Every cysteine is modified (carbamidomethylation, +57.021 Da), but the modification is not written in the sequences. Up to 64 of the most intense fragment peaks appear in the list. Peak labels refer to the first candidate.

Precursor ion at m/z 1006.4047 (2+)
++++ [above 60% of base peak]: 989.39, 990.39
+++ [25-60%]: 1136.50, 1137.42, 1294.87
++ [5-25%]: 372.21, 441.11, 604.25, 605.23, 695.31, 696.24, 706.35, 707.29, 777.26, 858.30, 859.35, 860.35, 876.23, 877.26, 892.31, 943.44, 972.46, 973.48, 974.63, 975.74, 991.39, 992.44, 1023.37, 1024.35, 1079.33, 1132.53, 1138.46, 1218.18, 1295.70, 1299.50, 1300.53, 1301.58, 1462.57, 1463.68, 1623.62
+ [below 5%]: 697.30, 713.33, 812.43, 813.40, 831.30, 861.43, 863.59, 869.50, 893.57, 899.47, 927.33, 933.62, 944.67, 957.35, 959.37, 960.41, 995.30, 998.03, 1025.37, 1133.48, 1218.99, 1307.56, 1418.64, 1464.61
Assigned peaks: y9+ = 989.39, y9+ M+1 = 990.39, y10+ = 1136.50, b6-H2O+ = 858.30, b6+ = 876.23, y11+ = 1299.50, y6+ = 706.35, b5-H2O+ = 695.31, y9-NH3+ = 972.46, y7+ = 777.26, y12+ = 1462.57, b3-H2O+ = 372.21, b7+ = 1023.37, y8+ = 892.31, y6+ M+1 = 707.29, b5+ = 713.33, a7+ = 995.30
Proposed peptides:
1) EM[Oxidation]LCYYFPDASNNDEK (prob. 90%)
Mods: oxidation on M2; Chemical formula: C86H122N20O32S2; Share of listed intensity explained: 45%; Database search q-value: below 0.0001; Observed mass: 2010.795 Da; Stretches of unproven order: E1-C4, S11-K16

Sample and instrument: This one is from Magallana gigas. Conditions of this sample: material: gill mitochondria; extract: phosphoprotein-enriched mitochondrial proteins. Protease: trypsin. Expect fragment mass errors of up to 0.5 m/z.